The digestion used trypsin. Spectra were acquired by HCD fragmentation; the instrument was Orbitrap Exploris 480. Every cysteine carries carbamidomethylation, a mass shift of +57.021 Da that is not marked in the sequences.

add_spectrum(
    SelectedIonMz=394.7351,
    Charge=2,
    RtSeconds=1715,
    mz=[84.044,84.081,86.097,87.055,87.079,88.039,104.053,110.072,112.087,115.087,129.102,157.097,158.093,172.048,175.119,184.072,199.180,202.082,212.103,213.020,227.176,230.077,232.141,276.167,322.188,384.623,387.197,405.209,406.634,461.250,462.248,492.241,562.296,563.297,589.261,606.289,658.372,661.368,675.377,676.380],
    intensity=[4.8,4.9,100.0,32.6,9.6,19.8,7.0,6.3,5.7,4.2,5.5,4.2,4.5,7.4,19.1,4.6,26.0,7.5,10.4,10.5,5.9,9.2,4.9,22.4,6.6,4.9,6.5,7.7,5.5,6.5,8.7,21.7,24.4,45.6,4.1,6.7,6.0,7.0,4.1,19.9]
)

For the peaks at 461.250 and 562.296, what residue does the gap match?
Difference 101.046, in line with threonine (T) (residue mass 101.048).

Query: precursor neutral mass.
Multiplying (m/z − 1.00728) by 2 gives a neutral mass of 787.456 Da.

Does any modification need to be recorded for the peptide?
Negative.

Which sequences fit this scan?
ILTTQGR
Chance of being right: 98%

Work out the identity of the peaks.
y1 175.119; y2 232.141; y4 461.250; y5 562.296; y6 675.377; b2 227.176; y1-NH3 158.093; a2 199.180; Imm-Q-NH3 84.044; Imm-L/I 86.097; Imm-R-NH3 112.087